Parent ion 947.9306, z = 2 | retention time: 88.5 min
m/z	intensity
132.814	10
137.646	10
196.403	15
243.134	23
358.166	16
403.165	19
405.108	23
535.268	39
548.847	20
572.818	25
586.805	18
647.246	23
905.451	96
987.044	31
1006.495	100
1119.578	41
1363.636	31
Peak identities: 535.268 -> y4 | 905.451 -> y8 | 1006.495 -> y9 +T | 1119.578 -> y10 +L | 1363.636 -> y12 +DE | 243.134 -> b2 +LE | 403.165 -> b3 +C(cam) | 647.246 -> b5 +ED | 405.108 -> int. C(cam)ED
Assignment: LEC(cam)EDELTGAEISC(cam)LR
Posterior probability: 0.99
Modified residues: carbamidomethylation on C3 and carbamidomethylation on C14; Calculated mass: 1893.8448 Da; Bonds covered: 8 of 15; Species: Mus musculus; Neutral mass: 1893.847 Da; Residues whose order the peaks leave open: L1-E2, G9-I12, S13-R16

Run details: Taxon: Mus musculus. Experimental condition: material: retina; genotype: Pde6b rd10 homozygous; health: retinitis pigmentosa model; time: postnatal day 38; setting: dark rearing to postnatal day 28, then cyclic light rearing for 9 days; sex: male. Protease used: trypsin. Instrument: Q Exactive; fragmentation: HCD.